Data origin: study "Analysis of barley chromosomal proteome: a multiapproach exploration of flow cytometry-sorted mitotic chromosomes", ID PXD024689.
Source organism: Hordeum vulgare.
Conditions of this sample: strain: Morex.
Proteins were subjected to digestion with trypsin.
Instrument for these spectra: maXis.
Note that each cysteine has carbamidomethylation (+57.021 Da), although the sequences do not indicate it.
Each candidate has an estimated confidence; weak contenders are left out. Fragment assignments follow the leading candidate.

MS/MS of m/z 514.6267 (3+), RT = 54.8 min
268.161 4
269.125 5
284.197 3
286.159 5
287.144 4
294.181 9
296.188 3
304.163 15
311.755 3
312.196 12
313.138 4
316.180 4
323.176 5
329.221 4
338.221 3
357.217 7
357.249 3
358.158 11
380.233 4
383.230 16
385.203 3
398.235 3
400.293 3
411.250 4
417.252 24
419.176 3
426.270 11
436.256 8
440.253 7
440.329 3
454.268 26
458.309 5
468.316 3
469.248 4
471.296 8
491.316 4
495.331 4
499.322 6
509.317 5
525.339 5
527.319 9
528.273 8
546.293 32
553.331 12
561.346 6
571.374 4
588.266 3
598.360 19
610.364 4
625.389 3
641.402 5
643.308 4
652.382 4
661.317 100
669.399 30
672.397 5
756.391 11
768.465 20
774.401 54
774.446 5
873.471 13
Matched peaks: y5 (661.317), y6 (774.401), y4 (546.293), b7 (669.399), PTLAA internal (454.268), y3 (417.252), b8 (768.465), b6 (598.360), PTLA internal (383.230), y2 (304.163), y7 (873.471), PTL internal (312.196), y6-H2O (756.391), PTL-H2O internal (294.181), b5 (527.319), y4-H2O (528.273), TLAA internal (357.217), b5-H2O (509.317), a7 (641.402), y5-H2O (643.308), AVI internal (284.197)
Suggested sequence: SKPTLAAVIDELER
Conf.: high, 99%
Monoisotopic mass: 1540.8461 Da
Precursor mass error: +7.9 ppm
Cleavages seen: 8 of 13
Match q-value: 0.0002
Order not shown by the fragments: S1-L5, E13-R14